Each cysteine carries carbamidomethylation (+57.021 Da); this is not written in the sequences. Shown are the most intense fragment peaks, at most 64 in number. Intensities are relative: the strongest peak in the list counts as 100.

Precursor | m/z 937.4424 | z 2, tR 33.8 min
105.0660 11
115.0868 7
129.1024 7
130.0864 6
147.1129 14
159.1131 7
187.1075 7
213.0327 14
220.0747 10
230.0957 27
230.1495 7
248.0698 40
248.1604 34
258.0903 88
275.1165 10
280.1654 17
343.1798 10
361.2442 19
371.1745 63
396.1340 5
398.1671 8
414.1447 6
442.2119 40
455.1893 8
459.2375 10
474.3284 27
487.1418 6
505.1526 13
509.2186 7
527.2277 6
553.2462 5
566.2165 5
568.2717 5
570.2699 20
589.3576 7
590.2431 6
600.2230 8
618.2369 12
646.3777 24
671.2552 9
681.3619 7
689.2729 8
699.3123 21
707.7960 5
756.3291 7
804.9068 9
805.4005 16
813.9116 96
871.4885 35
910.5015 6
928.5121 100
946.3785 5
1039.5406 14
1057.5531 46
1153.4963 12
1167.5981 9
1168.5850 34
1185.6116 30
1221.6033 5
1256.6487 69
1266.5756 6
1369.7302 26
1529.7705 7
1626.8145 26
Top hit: SCPCLAQEGPQGDLLTK
Confidence: 99%
Modified residues: only the fixed ones; Formula: C77H128N22O28S2; Calculated mass: 1872.8710 Da; Precursor error: -0.4 ppm; Bond coverage: 14 of 16; Residues the ladder does not order: S1-C2, P10-Q11
Identified fragments:
147.1129: y(1)
248.1604: y(2)
361.2442: y(3)
474.3284: y(4)
589.3576: y(5)
646.3777: y(6)
871.4885: y(8)
928.5121: y(9)
1057.5531: y(10)
1185.6116: y(11)
1256.6487: y(12)
1369.7302: y(13)
1529.7705: y(14)
1626.8145: y(15)
813.9116: y(15) 2+
248.0698: b(2)
505.1526: b(4)
618.2369: b(5)
689.2729: b(6)
946.3785: b(8)
129.1024: y(1)-H2O
130.0864: y(1)-NH3
230.1495: y(2)-H2O
910.5015: y(9)-H2O
1039.5406: y(10)-H2O
1167.5981: y(11)-H2O
1168.5850: y(11)-NH3
804.9068: y(15)-H2O 2+
805.4005: y(15)-NH3 2+
487.1418: b(4)-H2O
600.2230: b(5)-H2O
220.0747: a(2)
590.2431: a(5)
230.0957: int. CP-CO
258.0903: int. CP
371.1745: int. PCL
398.1671: int. PQGD
442.2119: int. PCLA
570.2699: int. PCLAQ
699.3123: int. PCLAQE

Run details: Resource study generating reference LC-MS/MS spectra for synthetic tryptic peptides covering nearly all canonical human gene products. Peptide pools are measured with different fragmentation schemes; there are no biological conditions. Conditions of this sample: run type: standard. Frag. method: HCD. The peptides are synthetic standards.